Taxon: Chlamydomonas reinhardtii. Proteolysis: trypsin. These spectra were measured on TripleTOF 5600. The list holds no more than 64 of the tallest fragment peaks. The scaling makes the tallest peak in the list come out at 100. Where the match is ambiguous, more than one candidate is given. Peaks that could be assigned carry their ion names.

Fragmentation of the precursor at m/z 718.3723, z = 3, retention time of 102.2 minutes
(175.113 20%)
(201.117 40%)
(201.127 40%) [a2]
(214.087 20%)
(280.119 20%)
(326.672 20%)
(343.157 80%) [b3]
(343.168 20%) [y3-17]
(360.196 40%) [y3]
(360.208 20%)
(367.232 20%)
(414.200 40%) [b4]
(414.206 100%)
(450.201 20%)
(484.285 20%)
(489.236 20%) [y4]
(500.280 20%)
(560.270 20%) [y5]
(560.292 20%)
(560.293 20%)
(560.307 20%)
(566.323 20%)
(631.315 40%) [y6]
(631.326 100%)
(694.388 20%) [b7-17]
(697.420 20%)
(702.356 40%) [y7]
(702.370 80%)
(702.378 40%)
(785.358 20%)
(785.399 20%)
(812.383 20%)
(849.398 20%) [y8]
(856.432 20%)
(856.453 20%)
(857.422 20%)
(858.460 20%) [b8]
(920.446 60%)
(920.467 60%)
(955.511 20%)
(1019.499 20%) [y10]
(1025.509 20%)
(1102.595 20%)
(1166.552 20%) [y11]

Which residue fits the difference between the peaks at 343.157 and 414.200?
Measured gap 71.043 versus residue mass 71.037: a match to alanine (A).

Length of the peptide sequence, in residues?
Peptide length = 20 residues.

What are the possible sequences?
DLNALLAFEFVAM[+15.9949]AAAEGQR (secure, 99%)

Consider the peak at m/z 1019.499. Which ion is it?
m/z 1019.499 = y10; the last 10 residues (VAMAAAEGQR), charge 1+.

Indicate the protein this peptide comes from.
Chlorophyll a-b binding protein, chloroplastic (CAB6A, Q9FVE3), residues 126 to 145 (shared; other genes: 2).